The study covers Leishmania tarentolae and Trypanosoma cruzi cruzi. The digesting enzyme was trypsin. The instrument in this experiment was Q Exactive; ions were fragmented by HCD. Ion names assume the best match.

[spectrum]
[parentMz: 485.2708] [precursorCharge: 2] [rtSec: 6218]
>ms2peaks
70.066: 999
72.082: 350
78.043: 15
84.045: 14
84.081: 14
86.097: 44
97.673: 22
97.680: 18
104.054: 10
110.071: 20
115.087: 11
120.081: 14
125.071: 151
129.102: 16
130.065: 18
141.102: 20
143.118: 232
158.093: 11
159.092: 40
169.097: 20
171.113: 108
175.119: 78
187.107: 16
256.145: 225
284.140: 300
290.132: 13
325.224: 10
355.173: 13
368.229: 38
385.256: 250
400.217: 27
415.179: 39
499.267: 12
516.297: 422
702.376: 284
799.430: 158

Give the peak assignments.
{"immonium P": 70.066, "immonium V": 72.082, "immonium L/I": 86.097, "immonium M": 104.054, "internal AP-CO": 141.102, "a2": 143.118, "y1-NH3": 158.093, "immonium W": 159.092, "internal AP": 169.097, "b2": 171.113, "y1": 175.119, "internal PW-CO": 256.145, "internal PW": 284.140, "y3-NH3": 368.229, "y3": 385.256, "y6++": 400.217, "internal PWM": 415.179, "y4-NH3": 499.267, "y4": 516.297, "y5": 702.376, "y6": 799.430}

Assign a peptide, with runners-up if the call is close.
VAPWMPLR - near certain, 99%

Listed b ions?
b2.